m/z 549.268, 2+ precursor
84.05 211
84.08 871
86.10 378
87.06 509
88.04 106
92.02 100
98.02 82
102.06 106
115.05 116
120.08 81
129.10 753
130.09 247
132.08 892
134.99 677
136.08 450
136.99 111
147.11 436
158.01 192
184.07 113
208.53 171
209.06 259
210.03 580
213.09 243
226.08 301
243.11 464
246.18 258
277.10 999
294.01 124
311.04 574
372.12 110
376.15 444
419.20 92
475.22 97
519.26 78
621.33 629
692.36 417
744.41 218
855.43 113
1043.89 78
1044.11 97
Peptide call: NQYAPDYVK - 99%
Elemental formula: C50H72N12O16 | Explained intensity: 49% | Bond coverage: 5 of 8 | Order taken from the database: N1-Q2, P5-Y7
Fragment annotation: 84.05: imm. Q-NH3 | 84.08: imm. K-NH3 | 87.06: a1 | 88.04: imm. D | 129.10: y1-H2O | 130.09: y1-NH3 | 136.08: imm. Y | 147.11: y1 | 226.08: b2-NH3 | 243.11: b2 | 246.18: y2 | 376.15: PDY internal | 475.22: PDYV internal | 621.33: y5 | 692.36: y6 | 855.43: y7

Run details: Proteolysis: trypsin. Spectra from Q Exactive HF, fragmentation method HCD.